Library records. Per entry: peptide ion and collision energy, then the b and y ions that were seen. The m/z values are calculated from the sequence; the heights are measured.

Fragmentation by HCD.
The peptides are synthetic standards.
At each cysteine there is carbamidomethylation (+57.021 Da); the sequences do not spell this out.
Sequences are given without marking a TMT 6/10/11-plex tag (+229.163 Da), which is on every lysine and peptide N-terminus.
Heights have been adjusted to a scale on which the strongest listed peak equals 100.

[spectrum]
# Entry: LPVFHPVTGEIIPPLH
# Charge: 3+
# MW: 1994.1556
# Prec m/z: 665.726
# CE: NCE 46
             m/z    intensity [%]            label
--------------------------------------------------
         156.077              100               y1
         269.161                9               y2
         343.254               78               b1
         366.214               21               y3
         412.255               36             b5++
         440.307               12               b2
         460.781                8             b6++
         463.266               48               y4
         510.316               11             b7++
         539.375               47               b3
         560.839                4             b8++
         589.350                6             b9++
         653.871               21            b10++
         686.444               66               b4
         710.414                3            b11++
         823.503               25               b5

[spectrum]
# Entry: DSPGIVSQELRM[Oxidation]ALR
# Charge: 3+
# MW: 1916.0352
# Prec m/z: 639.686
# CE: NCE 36
             m/z    intensity [%]            label
--------------------------------------------------
         175.119               80               y1
         345.197               40               b1
         359.240               10               y3
         388.234               10             y6++
         432.229               30               b2
         586.303               80               b4
         699.387              100               b5
         706.391               10            b11++
         786.930               20            y14++
         798.456               30               b6
         815.427               10            b13++
         871.969               10            b14++
        1142.589               20               b9

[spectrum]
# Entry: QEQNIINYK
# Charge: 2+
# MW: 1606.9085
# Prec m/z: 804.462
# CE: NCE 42
             m/z    intensity [%]            label
--------------------------------------------------
         358.229               64               b1
         376.276               60               y1
         487.271               38               b2
         539.339               36               y2
         615.330               40               b3
         653.382               43               y3
         729.373              100               b4
         766.466               25               y4
         842.457               38               b5
         879.550                7               y5
         955.541               17               b6
         993.593                4               y6
        1069.584                7               b7

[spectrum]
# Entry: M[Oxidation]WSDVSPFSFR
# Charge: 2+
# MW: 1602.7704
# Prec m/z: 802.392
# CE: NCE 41
             m/z    intensity [%]            label
--------------------------------------------------
         175.119               46               y1
         322.187               12               y2
         377.206               13               b1
         409.219                9               y3
         556.288                3               y4
         563.285                3               b2
         650.317                3               b3
         653.341               36               y5
         740.373               20               y6
         765.344               13               b4
         839.441              100               y7
         864.412                4               b5
         951.444                7               b6
         954.468               20               y8
        1041.500               22               y9
        1227.579               27              y10
        1282.598                2               b9

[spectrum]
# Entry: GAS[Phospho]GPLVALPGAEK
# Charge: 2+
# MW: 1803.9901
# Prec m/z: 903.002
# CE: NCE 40
             m/z    intensity [%]            label
--------------------------------------------------
         287.192               22               b1
         358.229               25               b2
         376.276               48               y1
         505.318               14               y2
         525.227                1               b3
         576.355                8               y3
         633.377                9               y4
         730.430              100               y5
         792.385                2               b6
         843.514               15               y6
         891.454                2               b7
         914.551               14               y7
         962.491                1               b8
        1013.619                4               y8
        1223.756                1              y10
        1280.778                1              y11

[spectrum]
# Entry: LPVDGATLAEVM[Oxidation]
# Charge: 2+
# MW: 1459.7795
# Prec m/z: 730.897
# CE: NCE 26
             m/z    intensity [%]            label
--------------------------------------------------
         166.053               66               y1
         265.122               76               y2
         343.254                9               b1
         394.164                8               y3
         465.201               12               y4
         539.375                7               b3
         578.285                4               y5
         654.402               22               b4
         679.333                2               y6
         711.424                4               b5
         782.461               26               b6
         883.509               52               b7
         996.593               53               b8
        1067.630               56               b9
        1118.540                3              y11
        1196.672              100              b10
        1295.741               33              b11

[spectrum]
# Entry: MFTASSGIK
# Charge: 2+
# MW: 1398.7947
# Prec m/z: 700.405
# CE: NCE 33
             m/z    intensity [%]            label
--------------------------------------------------
         361.211              100               b1
         376.276               83               y1
         489.360               14               y2
         508.279               59               b2
         546.381               34               y3
         609.327               47               b3
         633.413               35               y4
         680.364               41               b4
         720.445               65               y5
         767.396               32               b5
         791.482               48               y6
         854.428               19               b6
         892.530               60               y7
         911.449               31               b7
        1024.533               35               b8
        1039.599               75               y8

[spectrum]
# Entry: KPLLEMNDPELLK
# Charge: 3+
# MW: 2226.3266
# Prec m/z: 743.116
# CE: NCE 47
             m/z    intensity [%]            label
--------------------------------------------------
         294.218               32             b1++
         342.744               20             b2++
         376.276              100               y1
         399.286               62             b3++
         455.828               31             b4++
         489.360               66               y2
         520.349               50             b5++
         585.870                6             b6++
         587.428               65               b1
         602.444               38               y3
         642.891                6             b7++
         684.481                5               b2
         700.405               15             b8++
         731.486               20               y4
         797.565               14               b3
         828.539               37               y5
         910.649                9               b4
        1039.692                9               b5
        1170.732                3               b6

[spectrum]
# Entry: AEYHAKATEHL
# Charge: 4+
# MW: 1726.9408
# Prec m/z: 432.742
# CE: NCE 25
             m/z    intensity [%]            label
--------------------------------------------------
         132.102               13               y1
         269.161                9               y2
         365.690               39             b4++
         379.219               27            y8+++
         386.894               13            b6+++
         398.203                2               y3
         401.208               10             b5++
         410.573                7            b7+++
         430.250               50               b2
         433.573               60            y9+++
         444.255                7            b8+++
         464.277               23             y6++
         487.270              100            b9+++
         499.795               95             y7++
         532.956               67           b10+++
         568.325               15             y8++
         570.288                6               y5
         593.313               40               b3
         615.356                3             b7++
         730.401               18             b9++